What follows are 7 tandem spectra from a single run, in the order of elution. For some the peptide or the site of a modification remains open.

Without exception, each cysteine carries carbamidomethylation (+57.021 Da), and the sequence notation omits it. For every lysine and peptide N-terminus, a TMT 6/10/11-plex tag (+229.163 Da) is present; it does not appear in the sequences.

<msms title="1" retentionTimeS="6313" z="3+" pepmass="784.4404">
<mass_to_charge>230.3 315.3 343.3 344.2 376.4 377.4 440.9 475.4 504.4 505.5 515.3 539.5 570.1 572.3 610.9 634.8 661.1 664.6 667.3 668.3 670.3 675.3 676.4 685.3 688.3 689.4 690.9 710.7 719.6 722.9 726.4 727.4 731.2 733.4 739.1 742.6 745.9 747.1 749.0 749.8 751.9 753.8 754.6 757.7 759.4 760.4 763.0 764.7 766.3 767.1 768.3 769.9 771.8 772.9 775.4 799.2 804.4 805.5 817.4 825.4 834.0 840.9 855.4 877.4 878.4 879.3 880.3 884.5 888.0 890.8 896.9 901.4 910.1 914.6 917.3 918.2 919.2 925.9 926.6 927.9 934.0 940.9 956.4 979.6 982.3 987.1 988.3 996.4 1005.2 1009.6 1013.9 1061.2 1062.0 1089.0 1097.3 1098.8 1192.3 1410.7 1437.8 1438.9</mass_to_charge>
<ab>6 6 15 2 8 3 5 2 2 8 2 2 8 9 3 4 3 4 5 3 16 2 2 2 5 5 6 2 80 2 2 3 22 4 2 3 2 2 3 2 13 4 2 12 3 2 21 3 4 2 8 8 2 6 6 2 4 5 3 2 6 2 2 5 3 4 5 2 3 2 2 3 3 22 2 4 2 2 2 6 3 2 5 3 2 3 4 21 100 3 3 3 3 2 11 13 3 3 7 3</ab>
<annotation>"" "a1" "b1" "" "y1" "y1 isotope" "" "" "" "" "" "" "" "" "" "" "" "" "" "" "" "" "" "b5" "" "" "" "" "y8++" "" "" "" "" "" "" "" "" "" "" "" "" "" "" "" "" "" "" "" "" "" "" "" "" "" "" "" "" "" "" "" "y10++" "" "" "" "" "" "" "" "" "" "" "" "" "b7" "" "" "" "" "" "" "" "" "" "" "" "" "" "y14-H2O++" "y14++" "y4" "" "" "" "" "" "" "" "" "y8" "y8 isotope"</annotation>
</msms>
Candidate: IPGTSNN(+0.98)GLEEEFKK (confident, 99%)

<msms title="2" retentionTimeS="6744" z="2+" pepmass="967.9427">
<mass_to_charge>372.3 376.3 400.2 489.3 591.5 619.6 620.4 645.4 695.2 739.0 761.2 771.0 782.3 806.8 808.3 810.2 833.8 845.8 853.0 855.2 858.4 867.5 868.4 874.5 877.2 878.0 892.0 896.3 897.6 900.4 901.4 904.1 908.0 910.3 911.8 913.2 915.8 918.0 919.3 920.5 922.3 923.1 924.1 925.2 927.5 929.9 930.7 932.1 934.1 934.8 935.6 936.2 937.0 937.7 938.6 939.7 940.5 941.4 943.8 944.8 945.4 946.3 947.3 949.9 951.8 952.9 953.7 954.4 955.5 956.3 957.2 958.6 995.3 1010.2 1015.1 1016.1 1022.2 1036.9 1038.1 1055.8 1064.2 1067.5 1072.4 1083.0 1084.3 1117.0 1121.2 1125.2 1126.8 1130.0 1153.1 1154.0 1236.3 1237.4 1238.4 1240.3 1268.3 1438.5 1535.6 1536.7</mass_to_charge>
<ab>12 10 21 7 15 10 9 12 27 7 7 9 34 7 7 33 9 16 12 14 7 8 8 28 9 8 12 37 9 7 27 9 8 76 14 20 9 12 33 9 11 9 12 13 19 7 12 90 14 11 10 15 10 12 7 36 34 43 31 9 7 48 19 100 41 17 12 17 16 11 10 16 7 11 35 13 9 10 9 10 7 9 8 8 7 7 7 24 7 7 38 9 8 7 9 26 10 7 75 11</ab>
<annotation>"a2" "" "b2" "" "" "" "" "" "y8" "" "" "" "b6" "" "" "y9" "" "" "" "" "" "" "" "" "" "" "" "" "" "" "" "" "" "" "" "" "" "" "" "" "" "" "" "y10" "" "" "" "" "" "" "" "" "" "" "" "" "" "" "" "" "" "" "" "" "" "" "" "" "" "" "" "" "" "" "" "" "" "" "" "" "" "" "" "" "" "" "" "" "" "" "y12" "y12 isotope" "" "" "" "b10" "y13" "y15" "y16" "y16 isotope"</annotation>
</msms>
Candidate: GIPGLDVEDDEEGGGGAP with a sodium ion in place of a proton (+21.982 Da); the site is not settled (possible, 40%)

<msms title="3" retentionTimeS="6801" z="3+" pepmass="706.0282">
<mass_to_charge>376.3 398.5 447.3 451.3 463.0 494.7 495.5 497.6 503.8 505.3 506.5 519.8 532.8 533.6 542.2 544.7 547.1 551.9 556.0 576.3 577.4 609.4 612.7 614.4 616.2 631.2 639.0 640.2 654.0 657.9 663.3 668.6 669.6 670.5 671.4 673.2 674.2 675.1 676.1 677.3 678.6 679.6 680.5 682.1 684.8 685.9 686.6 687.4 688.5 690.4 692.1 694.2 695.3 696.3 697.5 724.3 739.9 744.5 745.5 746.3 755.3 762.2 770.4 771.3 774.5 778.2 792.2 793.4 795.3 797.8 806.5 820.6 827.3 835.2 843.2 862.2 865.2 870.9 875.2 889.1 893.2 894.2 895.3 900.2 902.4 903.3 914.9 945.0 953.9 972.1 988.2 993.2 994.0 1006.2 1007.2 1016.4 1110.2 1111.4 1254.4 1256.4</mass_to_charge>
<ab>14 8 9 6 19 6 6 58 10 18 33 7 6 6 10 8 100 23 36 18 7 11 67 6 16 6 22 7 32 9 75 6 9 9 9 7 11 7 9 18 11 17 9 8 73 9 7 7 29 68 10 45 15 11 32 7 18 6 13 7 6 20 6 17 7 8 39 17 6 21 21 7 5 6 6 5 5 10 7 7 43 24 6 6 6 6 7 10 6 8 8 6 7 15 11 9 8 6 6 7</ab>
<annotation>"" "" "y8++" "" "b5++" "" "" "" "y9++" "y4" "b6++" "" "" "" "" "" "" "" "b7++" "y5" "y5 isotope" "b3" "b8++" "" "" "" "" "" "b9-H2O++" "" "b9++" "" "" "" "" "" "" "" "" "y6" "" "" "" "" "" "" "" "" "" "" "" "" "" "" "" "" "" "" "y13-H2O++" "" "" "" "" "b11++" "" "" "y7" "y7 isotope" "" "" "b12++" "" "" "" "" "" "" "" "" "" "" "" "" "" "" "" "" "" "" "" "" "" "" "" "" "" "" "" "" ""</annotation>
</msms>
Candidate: HIEWESVLTN(+0.98)TAGCLR (confident, 98%)

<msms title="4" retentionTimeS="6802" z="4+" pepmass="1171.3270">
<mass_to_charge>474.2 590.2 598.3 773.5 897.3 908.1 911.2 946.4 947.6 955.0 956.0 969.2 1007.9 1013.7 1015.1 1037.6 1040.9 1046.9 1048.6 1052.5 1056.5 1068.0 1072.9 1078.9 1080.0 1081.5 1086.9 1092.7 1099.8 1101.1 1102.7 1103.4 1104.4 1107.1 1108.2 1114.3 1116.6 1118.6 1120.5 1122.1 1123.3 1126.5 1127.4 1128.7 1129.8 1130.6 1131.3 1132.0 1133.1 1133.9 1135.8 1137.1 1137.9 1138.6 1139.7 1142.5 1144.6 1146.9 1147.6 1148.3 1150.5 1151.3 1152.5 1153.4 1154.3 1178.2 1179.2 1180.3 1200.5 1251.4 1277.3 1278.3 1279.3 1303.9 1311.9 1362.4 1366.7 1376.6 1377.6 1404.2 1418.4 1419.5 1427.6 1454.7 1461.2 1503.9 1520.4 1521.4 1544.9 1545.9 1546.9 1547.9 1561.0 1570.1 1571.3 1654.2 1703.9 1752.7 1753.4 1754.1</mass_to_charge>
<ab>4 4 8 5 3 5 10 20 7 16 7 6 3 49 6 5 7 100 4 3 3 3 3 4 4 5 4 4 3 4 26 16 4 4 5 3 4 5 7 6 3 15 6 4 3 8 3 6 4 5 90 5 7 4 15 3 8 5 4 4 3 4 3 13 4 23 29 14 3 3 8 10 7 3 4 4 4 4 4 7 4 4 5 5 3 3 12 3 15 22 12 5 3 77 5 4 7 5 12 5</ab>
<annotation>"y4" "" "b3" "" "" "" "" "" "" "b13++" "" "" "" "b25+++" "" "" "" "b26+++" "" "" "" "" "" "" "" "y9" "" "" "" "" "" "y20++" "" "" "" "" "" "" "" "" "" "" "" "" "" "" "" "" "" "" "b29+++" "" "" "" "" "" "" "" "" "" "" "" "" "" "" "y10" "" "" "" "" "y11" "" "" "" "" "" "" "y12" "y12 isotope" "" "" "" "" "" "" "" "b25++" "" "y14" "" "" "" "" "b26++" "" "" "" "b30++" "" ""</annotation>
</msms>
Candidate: RPDGKQEQAPVEDAGPTGAN(+0.98)EDDSDVPAVVPLSEYDAVER (likely, 65%); else RPDGKQEQ(+0.98)APVEDAGPTGANEDDSDVPAVVPLSEYDAVER (unlikely, 5%); else RPDGKQ(+0.98)EQAPVEDAGPTGANEDDSDVPAVVPLSEYDAVER (unlikely, 5%)
The doubt is over which residue is modified.

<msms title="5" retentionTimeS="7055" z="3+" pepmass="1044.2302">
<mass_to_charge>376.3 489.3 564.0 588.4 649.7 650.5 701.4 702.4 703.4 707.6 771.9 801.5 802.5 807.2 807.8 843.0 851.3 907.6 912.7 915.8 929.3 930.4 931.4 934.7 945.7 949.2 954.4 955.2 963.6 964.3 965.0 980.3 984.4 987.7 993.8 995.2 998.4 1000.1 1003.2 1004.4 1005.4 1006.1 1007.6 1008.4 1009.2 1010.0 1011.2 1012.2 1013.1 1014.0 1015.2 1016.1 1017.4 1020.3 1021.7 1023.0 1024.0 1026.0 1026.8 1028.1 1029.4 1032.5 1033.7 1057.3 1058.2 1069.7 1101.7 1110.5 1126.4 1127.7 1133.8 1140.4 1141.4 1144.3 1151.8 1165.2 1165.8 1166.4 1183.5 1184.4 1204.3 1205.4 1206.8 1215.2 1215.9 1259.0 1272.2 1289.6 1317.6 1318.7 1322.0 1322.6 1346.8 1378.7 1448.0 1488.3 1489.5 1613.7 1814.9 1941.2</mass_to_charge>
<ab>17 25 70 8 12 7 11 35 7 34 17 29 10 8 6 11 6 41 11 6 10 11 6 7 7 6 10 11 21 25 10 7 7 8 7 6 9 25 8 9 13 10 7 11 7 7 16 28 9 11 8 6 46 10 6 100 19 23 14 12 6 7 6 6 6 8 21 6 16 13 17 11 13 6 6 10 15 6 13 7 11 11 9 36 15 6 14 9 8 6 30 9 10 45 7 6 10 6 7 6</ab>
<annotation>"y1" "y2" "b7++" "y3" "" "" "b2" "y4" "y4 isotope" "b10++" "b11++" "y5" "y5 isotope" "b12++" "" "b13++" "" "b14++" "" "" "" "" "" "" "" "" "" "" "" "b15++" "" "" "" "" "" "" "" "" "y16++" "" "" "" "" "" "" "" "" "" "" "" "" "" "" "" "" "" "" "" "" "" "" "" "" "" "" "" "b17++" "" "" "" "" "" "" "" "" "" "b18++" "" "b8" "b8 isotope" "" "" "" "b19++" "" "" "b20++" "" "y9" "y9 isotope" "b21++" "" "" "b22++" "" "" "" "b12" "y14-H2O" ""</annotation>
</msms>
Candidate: KNPGVGN(+0.98)GDDEAAELM(+15.99)QQVNVLK (probable, 95%)

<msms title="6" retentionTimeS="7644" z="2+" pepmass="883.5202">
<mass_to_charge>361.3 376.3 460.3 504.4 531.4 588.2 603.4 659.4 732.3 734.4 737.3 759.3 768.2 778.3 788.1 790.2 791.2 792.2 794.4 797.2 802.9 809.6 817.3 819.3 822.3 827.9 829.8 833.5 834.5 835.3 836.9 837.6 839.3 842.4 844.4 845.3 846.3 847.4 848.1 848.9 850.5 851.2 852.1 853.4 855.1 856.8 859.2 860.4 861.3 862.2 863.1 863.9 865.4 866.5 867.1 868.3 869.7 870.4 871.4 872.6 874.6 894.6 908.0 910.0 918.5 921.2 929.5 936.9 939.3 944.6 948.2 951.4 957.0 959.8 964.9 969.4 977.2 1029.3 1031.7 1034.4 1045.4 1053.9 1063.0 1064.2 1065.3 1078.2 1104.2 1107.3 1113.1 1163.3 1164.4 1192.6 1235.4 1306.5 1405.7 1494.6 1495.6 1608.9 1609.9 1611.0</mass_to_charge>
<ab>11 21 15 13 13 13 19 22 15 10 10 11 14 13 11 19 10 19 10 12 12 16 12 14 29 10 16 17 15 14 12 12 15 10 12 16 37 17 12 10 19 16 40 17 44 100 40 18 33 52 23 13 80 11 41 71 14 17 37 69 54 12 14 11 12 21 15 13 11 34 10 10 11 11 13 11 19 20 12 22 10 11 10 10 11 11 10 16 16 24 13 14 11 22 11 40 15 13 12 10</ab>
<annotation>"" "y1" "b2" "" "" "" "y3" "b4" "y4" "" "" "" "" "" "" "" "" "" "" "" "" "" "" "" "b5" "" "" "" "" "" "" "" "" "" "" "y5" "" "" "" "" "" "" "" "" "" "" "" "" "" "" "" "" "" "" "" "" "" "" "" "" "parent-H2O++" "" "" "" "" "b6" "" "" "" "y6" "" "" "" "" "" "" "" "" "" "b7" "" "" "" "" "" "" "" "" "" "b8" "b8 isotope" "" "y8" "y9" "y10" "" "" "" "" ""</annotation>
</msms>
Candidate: MVAQYVLEVQK (confident, 99%)

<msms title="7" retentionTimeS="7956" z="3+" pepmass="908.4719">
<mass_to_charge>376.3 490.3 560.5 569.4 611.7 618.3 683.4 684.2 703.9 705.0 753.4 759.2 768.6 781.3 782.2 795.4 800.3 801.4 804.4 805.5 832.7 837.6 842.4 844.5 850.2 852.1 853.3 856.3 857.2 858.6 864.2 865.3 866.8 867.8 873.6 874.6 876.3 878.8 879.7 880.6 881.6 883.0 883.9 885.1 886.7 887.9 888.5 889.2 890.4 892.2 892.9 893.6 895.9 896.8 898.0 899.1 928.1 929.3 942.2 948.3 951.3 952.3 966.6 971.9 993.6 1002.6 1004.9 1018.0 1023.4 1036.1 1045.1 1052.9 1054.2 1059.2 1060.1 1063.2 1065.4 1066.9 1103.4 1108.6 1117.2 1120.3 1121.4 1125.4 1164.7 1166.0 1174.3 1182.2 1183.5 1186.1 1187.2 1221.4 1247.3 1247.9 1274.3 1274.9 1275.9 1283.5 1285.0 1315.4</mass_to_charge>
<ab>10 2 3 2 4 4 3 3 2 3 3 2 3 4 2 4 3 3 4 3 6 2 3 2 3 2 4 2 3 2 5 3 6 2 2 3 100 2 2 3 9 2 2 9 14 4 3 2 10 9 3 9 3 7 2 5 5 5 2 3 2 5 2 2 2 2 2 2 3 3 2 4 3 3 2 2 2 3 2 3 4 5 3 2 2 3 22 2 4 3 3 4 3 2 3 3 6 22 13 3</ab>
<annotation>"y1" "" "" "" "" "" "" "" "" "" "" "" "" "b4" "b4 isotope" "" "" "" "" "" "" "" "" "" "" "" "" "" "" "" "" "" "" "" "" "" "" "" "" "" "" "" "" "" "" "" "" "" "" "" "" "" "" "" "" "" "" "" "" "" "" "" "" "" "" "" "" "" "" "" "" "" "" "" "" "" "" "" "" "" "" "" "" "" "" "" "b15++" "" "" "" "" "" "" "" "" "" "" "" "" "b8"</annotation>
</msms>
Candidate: EMQYFMQQWTGTNKDK as its M+1 isotope (confident, 99%)

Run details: The sample derives from Homo sapiens. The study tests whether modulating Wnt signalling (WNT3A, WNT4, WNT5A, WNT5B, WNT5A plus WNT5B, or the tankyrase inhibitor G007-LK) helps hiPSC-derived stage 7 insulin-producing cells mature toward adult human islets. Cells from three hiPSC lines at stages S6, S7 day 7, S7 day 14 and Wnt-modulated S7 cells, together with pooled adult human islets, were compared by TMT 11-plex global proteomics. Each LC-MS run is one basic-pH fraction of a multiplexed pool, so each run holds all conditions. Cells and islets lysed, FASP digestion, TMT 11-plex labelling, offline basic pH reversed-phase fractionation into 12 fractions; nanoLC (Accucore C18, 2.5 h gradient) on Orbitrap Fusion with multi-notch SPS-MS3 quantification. Conditions of this sample: run type: fraction series; material: hiPSC-derived pancreatic endocrine cells and adult pancreatic islets (mixed in TMT pool); extract: basic pH reversed-phase peptide fraction. The digest was prepared with trypsin. Acquisition: CID on Orbitrap Fusion. MS2 resolution: low (0.5 m/z tolerance).